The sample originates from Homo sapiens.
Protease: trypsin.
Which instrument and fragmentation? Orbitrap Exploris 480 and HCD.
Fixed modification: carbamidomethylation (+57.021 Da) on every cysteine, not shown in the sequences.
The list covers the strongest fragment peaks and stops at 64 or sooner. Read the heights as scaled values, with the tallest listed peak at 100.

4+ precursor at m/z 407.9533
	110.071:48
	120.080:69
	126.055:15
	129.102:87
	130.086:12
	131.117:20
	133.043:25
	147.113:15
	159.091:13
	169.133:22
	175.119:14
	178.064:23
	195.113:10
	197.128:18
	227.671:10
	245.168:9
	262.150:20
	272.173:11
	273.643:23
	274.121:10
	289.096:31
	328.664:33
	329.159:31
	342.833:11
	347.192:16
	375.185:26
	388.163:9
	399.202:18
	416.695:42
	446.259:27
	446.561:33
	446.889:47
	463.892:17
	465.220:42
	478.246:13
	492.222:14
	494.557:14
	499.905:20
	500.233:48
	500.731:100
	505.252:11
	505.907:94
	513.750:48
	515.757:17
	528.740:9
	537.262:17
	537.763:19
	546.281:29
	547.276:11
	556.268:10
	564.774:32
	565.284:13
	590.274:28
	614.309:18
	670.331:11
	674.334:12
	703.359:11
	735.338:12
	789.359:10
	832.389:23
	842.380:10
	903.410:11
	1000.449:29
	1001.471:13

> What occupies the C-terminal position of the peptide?
Arginine (R).

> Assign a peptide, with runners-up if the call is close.
1. ICQVKPNDQHFSR - 99%

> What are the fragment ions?
500.731 y8++
505.907 y12+++
120.080 F immonium
110.071 H immonium
328.664 y5-H2O++
564.774 y9++
329.159 y5-NH3++
546.281 y4
1000.449 y8
133.043 C(cam) immonium
273.643 y4++
262.150 y2
614.309 y10++
492.222 y8-NH3++
175.119 y1
674.334 y5
903.410 y7
556.268 y9-NH3++
274.121 b2
789.359 y6
388.163 internal CQV

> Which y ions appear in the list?
y1, y2, y4, y5, y6, y7, y8, y9, y10 and y12.